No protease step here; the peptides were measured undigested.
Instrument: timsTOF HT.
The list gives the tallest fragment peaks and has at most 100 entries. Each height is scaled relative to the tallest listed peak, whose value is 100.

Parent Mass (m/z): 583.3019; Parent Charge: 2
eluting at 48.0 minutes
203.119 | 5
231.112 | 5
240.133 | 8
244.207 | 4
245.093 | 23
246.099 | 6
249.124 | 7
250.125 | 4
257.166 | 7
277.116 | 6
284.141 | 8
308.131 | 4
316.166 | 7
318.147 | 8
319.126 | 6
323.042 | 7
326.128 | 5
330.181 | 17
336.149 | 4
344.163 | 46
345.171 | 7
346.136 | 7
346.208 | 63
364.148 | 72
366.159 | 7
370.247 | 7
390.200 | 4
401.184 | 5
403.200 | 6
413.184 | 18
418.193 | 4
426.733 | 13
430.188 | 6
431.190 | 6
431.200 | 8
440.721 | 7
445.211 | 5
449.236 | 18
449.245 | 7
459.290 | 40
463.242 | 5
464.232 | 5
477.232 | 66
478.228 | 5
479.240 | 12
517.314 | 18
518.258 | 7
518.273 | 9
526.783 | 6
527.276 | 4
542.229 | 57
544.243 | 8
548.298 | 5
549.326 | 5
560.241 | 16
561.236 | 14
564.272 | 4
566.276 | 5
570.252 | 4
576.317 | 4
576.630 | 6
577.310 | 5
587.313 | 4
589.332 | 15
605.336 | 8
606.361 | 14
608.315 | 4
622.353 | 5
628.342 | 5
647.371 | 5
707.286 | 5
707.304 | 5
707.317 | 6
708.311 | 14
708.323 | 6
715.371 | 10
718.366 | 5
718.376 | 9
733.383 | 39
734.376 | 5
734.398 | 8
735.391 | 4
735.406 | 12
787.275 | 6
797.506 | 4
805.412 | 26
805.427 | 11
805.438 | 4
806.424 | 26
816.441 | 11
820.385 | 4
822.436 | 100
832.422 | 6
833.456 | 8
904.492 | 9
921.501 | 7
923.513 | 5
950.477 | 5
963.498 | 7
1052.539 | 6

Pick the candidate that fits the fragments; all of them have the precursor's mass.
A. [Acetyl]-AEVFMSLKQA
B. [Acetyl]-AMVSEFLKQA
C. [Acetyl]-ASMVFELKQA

B, which is [Acetyl]-AMVSEFLKQA.

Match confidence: 99%
Peak identities:
- b_2, 245.09
- b_2 isotope, 246.10
- internal EF-CO, 249.12
- internal EF, 277.12
- a_3, 316.17
- internal MVS, 318.15
- b_3, 344.16
- internal SEF-H2O, 346.14
- y_3, 346.21
- internal SEF, 364.15
- internal LKQ, 370.25
- internal EFL, 390.20
- y_7-NH3++, 403.20
- b_4-H2O, 413.18
- b_4, 431.20
- y_4, 459.29
- internal SEFL, 477.23
- internal FLKQ, 517.31
- y_9-NH3++, 518.26
- y_9++, 526.78
- b_5-H2O, 542.23
- b_5, 560.24
- y_5-NH3, 589.33
- y_5, 606.36
- b_6, 707.30
- y_6-NH3, 718.38
- y_6, 735.41
- y_7-NH3, 805.41
- b_7, 820.39
- y_7, 822.44
- y_8-NH3, 904.49
- y_8, 921.50
- y_9, 1052.54